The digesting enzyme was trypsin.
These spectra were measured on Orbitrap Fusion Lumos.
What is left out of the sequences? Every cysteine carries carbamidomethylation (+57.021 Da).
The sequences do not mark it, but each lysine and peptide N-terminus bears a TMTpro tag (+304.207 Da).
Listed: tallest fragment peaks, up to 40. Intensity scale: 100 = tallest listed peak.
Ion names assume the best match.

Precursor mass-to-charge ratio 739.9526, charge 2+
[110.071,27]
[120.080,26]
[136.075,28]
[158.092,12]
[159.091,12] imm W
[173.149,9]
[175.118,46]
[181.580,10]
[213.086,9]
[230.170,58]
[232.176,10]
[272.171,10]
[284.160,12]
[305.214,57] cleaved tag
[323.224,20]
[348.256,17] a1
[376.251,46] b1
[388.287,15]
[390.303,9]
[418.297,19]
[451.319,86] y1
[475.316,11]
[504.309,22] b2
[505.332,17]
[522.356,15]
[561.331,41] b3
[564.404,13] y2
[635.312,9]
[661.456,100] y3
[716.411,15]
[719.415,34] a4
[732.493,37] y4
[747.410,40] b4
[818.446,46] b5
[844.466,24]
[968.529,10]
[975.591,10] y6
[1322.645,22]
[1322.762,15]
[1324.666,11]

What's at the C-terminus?
K, lysine.

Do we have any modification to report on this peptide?
No, none to report.

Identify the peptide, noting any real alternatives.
{"AQGWAPLK": 0.99}